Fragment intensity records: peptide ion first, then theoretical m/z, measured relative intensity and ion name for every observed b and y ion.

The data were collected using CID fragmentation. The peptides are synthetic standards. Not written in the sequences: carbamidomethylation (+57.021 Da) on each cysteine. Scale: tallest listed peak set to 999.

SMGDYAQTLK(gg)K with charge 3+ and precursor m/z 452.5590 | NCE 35
219.080 ... 180 "b2"
302.195 ... 30 "y4++"
366.224 ... 30 "y5++"
389.251 ... 80 "y2"
391.128 ... 20 "b4"
401.743 ... 20 "y6++"
483.274 ... 60 "y7++"
502.335 ... 80 "y3"
540.788 ... 40 "y8++"
554.192 ... 40 "b5"
569.299 ... 999 "y9++"
603.382 ... 150 "y4"
605.282 ... 20 "b10++"
625.229 ... 50 "b6"
634.819 ... 40 "y10++"
731.441 ... 30 "y5"
753.287 ... 20 "b7"

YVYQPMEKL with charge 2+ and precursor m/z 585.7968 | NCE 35
260.197 ... 98 "y2"
263.139 ... 311 "b2"
389.239 ... 33 "y3"
426.202 ... 164 "b3"
454.731 ... 311 "y7++"
520.280 ... 344 "y4"
554.261 ... 344 "b4"
617.333 ... 508 "y5"
745.391 ... 147 "y6"
782.354 ... 33 "b6"
908.455 ... 999 "y7"
911.397 ... 147 "b7"
1007.523 ... 16 "y8"
1039.492 ... 49 "b8"

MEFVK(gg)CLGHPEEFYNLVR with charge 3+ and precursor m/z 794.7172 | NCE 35
261.090 ... 237 "b2"
408.159 ... 316 "b3"
501.314 ... 53 "y4"
507.227 ... 105 "b4"
583.796 ... 578 "y9++"
608.784 ... 79 "b9++"
652.325 ... 263 "y10++"
657.310 ... 26 "b10++"
664.378 ... 105 "y5"
680.836 ... 421 "y11++"
721.831 ... 53 "b11++"
737.378 ... 263 "y12++"
749.365 ... 210 "b5"
786.353 ... 105 "b12++"
811.446 ... 131 "y6"
817.393 ... 631 "y13++"
859.887 ... 53 "b13++"
909.396 ... 53 "b6"
938.462 ... 868 "y14++"
940.489 ... 210 "y7"
941.419 ... 105 "b14++"
987.996 ... 999 "y15++"
998.440 ... 53 "b15++"
1022.480 ... 158 "b7"
1054.982 ... 53 "b16++"
1061.531 ... 631 "y16++"
1069.531 ... 53 "y8"
1079.501 ... 79 "b8"
1104.516 ... 53 "b17++"
1126.052 ... 263 "y17++"
1166.584 ... 552 "y9"
1216.560 ... 158 "b9"
1303.643 ... 53 "y10"